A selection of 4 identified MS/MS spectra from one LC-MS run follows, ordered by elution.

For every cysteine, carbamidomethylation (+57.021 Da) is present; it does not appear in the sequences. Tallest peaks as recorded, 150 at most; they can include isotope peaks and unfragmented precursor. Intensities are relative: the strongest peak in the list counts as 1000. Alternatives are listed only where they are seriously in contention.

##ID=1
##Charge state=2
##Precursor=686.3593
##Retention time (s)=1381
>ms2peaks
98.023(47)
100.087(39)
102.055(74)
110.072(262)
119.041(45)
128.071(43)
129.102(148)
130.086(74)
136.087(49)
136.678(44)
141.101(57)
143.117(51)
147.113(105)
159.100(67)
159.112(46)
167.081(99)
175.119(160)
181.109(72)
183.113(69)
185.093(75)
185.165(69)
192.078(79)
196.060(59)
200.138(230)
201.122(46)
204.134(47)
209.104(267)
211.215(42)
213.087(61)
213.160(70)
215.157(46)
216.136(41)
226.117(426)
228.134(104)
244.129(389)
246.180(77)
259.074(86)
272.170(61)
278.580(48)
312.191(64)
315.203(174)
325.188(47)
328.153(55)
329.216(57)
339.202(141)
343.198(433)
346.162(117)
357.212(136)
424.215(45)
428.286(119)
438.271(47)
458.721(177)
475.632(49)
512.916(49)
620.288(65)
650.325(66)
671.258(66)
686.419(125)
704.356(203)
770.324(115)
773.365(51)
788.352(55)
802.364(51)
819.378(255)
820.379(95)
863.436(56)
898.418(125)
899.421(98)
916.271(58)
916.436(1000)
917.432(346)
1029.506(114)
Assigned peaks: 102.055 = immonium E | 129.102 = y1-H2O | 130.086 = y1-NH3 | 147.113 = y1 | 185.093 = internal PN[Deamidated]-CO | 185.165 = internal VL-CO | 213.087 = internal PN[Deamidated] | 213.160 = internal VL | 216.136 = a3 | 226.117 = b3-H2O | 244.129 = b3 | 246.180 = y2 | 315.203 = a4 | 325.188 = b4-H2O | 343.198 = b4 | 357.212 = y3-H2O | 438.271 = b5-H2O | 458.721 = y9^2+ | 704.356 = y7 | 802.364 = y8-NH3 | 819.378 = y8 | 820.379 = y8 isotope | 898.418 = y9-H2O | 899.421 = y9-H2O isotope | 916.436 = y9 | 917.432 = y9 isotope
First choice: GSVVLPN[Deamidated]GTGNEVK (confident)
Measured neutral mass: 1370.704 Da; Order taken from the database: G1-V3, G8-E12

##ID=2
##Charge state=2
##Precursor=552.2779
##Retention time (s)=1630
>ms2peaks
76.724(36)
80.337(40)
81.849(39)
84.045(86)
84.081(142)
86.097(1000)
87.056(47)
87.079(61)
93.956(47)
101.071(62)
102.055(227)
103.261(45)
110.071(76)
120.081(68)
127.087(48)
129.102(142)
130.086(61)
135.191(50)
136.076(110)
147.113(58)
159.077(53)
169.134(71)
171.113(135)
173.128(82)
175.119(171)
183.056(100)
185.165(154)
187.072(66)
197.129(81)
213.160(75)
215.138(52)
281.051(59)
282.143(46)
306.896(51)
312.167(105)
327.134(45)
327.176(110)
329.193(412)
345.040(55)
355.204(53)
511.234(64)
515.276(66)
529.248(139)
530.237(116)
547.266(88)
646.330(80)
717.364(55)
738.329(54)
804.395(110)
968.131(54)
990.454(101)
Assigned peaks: 84.045 = immonium E-H2O | 86.097 = immonium L/I | 102.055 = immonium E | 159.077 = internal SA | 171.113 = b2 | 175.119 = y1 | 187.072 = internal GE | 282.143 = b3-H2O | 312.167 = y3-NH3 | 329.193 = y3 | 529.248 = y4-H2O | 530.237 = y4-NH3 | 547.266 = y4 | 646.330 = y5 | 717.364 = y6 | 804.395 = y7 | 990.454 = y9
First choice: LGESAVW[Dioxidation]PGR (fairly confident)
Measured neutral mass: 1102.541 Da; Order taken from the database: P8-G9

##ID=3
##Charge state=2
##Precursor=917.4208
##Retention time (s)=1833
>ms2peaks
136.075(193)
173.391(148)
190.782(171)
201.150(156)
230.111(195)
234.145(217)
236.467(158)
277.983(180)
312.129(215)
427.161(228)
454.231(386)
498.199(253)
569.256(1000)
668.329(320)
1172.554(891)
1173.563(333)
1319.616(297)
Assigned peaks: 136.075 = immonium Y | 234.145 = y2 | 312.129 = b4-H2O | 427.161 = b5-NH3 | 454.231 = y4 | 498.199 = b6-NH3 | 569.256 = y5 | 668.329 = y6 | 1172.554 = y12 | 1173.563 = y12 isotope | 1319.616 = y13
First choice: GTGNNAFGGGGIYVN[Deamidated]GYSK (fairly confident)
Measured neutral mass: 1832.827 Da; Order taken from the database: G1-A6, G8-Y13, G16-Y17, S18-K19

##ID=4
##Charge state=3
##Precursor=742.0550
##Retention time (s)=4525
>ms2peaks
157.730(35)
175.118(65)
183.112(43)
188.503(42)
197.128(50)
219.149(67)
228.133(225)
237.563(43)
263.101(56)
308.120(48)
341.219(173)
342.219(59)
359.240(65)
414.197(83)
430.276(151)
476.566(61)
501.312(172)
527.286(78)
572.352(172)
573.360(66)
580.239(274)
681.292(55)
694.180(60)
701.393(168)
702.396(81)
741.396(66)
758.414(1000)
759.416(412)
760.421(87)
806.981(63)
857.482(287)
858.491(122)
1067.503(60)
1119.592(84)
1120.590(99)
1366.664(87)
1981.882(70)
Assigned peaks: 175.118 = y1 | 228.133 = b2 | 263.101 = internal FD | 341.219 = b3 | 342.219 = b3 isotope | 359.240 = y3 | 430.276 = y4 | 501.312 = y5 | 572.352 = y6 | 573.360 = y6 isotope | 580.239 = internal PGYFD | 701.393 = y7 | 702.396 = y7 isotope | 758.414 = y8 | 759.416 = y8 isotope | 760.421 = y8 2nd isotope | 857.482 = y9 | 858.491 = y9 isotope | 1366.664 = b12
First choice: INLIDAPGYFDFVGEAAAALR isolated at M+1 (confident)
Measured neutral mass: 2223.143 Da (M+1 peak); Order taken from the database: I1-N2, I4-F12, A19-L20

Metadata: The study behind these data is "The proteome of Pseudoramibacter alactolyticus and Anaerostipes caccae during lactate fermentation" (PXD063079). Species listed for the study: Anaerostipes caccae and Pseudoramibacter alactolyticus. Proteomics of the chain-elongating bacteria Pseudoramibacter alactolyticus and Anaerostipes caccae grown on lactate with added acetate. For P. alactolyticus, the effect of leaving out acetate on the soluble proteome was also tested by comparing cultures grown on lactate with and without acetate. Conditions of this sample: material: cells; time: mid-exponential phase. Peptides were produced with trypsin as the protease. Precursors were fragmented using HCD; instrument: Q Exactive.